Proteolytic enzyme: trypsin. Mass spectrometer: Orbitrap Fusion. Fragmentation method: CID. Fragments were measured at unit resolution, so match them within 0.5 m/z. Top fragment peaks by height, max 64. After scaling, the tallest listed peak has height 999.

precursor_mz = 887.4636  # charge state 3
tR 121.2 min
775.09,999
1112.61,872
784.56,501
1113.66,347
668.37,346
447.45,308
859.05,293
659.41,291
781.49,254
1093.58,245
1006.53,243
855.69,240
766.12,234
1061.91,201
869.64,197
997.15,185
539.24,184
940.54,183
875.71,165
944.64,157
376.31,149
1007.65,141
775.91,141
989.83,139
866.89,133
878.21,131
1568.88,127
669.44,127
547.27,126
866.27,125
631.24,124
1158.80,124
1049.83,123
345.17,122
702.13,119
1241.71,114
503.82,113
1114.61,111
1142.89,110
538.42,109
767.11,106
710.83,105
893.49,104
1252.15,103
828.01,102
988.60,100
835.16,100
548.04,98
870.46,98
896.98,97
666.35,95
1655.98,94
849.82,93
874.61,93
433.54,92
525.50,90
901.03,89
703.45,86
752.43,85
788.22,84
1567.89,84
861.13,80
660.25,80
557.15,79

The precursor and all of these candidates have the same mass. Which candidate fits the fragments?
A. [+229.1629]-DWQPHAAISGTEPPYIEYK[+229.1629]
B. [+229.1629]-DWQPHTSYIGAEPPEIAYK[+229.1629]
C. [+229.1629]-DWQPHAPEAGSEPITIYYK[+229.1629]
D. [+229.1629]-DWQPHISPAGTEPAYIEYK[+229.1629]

(D)
How many b and y ions does each candidate match? 15 for A, 9 for B, 12 for C and 28 for D.

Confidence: 99%
Labelled peaks:
345.17,b1
376.31,y1
447.45,b5++
503.82,b6++
539.24,y2
547.27,b7++
557.15,y7++
631.24,b9++ or a3
659.41,b3
660.25,b3 isotope
668.37,y3
669.44,y3 isotope
710.83,b11++ or y17+++
766.12,b12-H2O++
775.09,b12++
781.49,y4
784.56,y12++
828.01,y13++
859.05,b14++
893.49,b5
940.54,b15++
944.64,y5
997.15,b16++
1006.53,b6
1007.65,b6 isotope
1093.58,b7
1112.61,y7
1113.66,y7 isotope
1158.80,y18++
1241.71,y8
1567.89,y12